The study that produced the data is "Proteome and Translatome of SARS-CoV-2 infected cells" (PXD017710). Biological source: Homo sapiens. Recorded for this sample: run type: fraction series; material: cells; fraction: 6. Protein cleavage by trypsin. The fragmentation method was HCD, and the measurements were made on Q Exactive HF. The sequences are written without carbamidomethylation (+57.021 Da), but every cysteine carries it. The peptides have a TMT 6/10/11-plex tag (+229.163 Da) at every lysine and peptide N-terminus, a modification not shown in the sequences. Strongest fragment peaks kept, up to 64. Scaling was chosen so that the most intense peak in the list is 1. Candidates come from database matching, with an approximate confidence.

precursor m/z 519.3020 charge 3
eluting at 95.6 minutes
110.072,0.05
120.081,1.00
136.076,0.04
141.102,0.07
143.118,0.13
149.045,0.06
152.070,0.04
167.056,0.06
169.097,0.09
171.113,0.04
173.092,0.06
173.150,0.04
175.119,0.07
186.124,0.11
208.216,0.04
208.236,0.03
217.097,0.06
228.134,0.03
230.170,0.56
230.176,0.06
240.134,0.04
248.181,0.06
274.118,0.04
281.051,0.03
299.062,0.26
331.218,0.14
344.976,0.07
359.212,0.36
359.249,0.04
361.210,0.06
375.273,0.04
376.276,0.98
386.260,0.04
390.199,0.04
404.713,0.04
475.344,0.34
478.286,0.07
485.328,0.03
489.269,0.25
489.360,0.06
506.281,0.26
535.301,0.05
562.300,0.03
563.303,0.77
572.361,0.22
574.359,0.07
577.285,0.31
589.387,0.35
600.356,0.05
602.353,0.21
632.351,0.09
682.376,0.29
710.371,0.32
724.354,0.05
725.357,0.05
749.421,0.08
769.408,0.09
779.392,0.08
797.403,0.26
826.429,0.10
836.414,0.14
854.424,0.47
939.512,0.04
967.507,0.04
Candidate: EFGFSGLNVK - very strong, 99%
Mods: only the fixed ones | Molecular formula: C67[13C]8H116N14[15N]2O19 | Intensity explained: 71% | From protein: Cytoskeleton-associated protein 5 (CKAP5, Q14008) | Protein's organism: Homo sapiens | Precursor neutral mass: 1554.884 Da
Fragment ions:
- immonium F, 120.081
- internal GL-CO, 143.118
- internal GL, 171.113
- internal LN, 228.134
- intact tag, 230.170
- a1, 331.218
- b1, 359.212
- y1-NH3, 359.249
- y1, 376.276
- y2, 475.344
- a2, 478.286
- b2, 506.281
- b3, 563.303
- y3-NH3, 572.361
- y3, 589.387
- a4, 682.376
- b4, 710.371
- a5, 769.408
- b5-H2O, 779.392
- b5, 797.403
- a6, 826.429
- b6-H2O, 836.414
- b6, 854.424
- a7, 939.512
- b7, 967.507